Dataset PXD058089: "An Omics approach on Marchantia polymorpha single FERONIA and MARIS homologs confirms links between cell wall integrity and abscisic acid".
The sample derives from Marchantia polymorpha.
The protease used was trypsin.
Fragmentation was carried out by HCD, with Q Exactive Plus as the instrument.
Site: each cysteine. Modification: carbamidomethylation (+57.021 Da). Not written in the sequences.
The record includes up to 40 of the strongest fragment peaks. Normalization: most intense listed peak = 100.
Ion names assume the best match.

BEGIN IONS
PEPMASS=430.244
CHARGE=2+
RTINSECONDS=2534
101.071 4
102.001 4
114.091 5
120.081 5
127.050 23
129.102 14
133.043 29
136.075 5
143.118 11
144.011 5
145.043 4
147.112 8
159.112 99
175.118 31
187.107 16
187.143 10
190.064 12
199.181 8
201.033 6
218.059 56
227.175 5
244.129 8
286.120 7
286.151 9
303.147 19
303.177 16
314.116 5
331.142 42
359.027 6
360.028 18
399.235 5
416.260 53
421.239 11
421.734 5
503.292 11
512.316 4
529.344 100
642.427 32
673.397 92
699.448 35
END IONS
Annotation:
175.118 y1
303.177 y2
416.260 y3
529.344 y4
642.427 y5
699.448 y6
218.059 b2
331.142 b3
286.151 y2-NH3
399.235 y3-NH3
512.316 y4-NH3
133.043 a1
190.064 a2
303.147 a3
421.239 precursor-H2O^2
421.734 precursor-NH3^2
199.181 int. II-CO
227.175 int. II
101.071 imm(Q)
Sequences that fit:
#1 CGIILQR	55%
#2 CGLILQR	30%
#3 CGLLLQR	15%